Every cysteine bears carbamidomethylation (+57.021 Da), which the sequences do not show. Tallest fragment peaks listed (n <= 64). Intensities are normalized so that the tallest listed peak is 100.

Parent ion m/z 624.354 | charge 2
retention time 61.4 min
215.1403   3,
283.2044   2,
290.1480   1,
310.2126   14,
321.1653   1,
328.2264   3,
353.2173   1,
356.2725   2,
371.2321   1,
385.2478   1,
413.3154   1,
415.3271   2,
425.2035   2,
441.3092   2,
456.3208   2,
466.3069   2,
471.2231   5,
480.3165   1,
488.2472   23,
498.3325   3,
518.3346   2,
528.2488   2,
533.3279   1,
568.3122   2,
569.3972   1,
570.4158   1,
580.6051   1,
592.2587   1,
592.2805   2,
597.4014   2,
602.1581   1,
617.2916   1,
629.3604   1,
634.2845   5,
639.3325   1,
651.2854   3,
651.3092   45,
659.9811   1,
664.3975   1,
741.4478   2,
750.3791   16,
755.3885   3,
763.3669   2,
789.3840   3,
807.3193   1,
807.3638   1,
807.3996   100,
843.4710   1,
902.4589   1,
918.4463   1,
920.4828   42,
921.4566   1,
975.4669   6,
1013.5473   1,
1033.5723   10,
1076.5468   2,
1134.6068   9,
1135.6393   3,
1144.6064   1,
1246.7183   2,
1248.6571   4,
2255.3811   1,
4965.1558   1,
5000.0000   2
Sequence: ITLLGVYPTDR
How sure: secure, 99%
Alternatives: none in contention
PTMs: none
Explained intensity: 80%
Cleavages seen: 8 of 10
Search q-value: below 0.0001
Measured neutral mass: 1246.693 Da
Order not fixed by the main ion series: P8-T9, D10-R11
Assigned peaks:
- 290.1480: y2
- 488.2472: y4
- 651.3092: y5
- 750.3791: y6
- 807.3996: y7
- 920.4828: y8
- 1033.5723: y9
- 1134.6068: y10
- 215.1403: b2
- 328.2264: b3
- 441.3092: b4
- 498.3325: b5
- 597.4014: b6
- 471.2231: y4-NH3
- 634.2845: y5-NH3
- 789.3840: y7-H2O
- 902.4589: y8-H2O
- 310.2126: b3-H2O
- 480.3165: b5-H2O
- 413.3154: a4
- 385.2478: internal-TLLG

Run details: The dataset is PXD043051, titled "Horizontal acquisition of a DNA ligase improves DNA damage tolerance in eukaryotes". The sample was sourced from Adineta vaga. The sample: material: whole animal soluble protein extract. Digested with trypsin. The data come from timsTOF Pro.